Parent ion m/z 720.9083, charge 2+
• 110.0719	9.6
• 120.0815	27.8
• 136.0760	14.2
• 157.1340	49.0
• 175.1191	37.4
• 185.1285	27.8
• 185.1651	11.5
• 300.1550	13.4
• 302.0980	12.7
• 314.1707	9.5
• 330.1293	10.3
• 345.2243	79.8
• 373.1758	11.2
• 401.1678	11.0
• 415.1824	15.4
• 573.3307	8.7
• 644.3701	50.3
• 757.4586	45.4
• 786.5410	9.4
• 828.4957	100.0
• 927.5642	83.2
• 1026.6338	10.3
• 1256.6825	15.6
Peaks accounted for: a2 at 157.13; y1 at 175.12; b2 at 185.13; b3 at 300.16; int. ADD at 302.10; int. DVV at 314.17; int. DDV at 330.13; y3 at 345.22; int. ADDV at 401.17; b4 at 415.18; y5 at 573.33; y6 at 644.37; y7 at 757.46; y8 at 828.50; y9 at 927.56; y10 at 1026.63; y12 at 1256.68
Suggested sequence: LADDVVAIALDGLR
Estimated confidence: 0.70
Lower-ranked matches: LADDVVALALDGLR (0.30)
Leucine and isoleucine cannot be told apart here.
Precursor neutral mass: 1439.802 Da

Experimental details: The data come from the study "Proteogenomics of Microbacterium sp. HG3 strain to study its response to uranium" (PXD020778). The sample was taken from Microbacterium sp. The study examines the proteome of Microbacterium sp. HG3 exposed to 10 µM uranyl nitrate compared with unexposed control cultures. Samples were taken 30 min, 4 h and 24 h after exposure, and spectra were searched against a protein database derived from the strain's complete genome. Conditions of this sample: strain: HG3. Protein digestion was performed with trypsin. The spectra were recorded on Q Exactive HF.